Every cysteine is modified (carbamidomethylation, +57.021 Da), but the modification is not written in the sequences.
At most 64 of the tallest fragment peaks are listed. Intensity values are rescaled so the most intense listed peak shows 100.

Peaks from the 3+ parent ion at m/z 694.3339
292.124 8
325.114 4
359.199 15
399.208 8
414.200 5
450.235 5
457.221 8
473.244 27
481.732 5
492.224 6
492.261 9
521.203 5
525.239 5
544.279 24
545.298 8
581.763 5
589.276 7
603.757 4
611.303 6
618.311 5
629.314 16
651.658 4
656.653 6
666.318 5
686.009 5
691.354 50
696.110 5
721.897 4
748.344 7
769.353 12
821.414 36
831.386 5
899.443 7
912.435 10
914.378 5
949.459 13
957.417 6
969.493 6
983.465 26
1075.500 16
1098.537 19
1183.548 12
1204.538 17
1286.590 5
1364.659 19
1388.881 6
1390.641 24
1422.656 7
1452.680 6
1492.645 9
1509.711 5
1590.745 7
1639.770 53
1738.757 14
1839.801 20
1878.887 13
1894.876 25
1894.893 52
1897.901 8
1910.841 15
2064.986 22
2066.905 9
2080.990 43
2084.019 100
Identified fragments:
y3: 359.199
b8++: 399.208
y4: 473.244
y8++: 492.224
b5: 492.261
y5: 544.279
b6-H2O: 611.303
b6: 629.314
y6: 691.354
b14++: 769.353
b10: 969.493
y8: 983.465
b11: 1098.537
y10: 1183.548
b13: 1390.641
y13: 1452.680
b15-H2O: 1590.745
y17: 1894.876
parent: 2080.990
Top hit: SVPHAHPATAEYEFANPSR
Match confidence: 99%
Mods: none; Formula: C92H133N27O29; Theoretical neutral mass: 2079.9763 Da; Error: +1.7 ppm; Explained intensity: 37%; Bond coverage: 11 of 18; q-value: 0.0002; Protein: Heat shock protein beta-2 (HSPB2, Q16082); Taxon: Homo sapiens

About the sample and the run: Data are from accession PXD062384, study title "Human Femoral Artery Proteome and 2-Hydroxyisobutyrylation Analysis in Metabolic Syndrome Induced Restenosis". This sample is of Homo sapiens origin. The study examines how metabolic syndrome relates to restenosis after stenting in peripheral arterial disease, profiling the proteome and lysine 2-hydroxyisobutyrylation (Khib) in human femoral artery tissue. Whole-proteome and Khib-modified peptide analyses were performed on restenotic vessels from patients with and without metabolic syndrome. Digestion protease: trypsin. Instrument used: timsTOF Pro. The peak lists were processed by MaxQuant, which moves fragments of known charge to their 1+ m/z.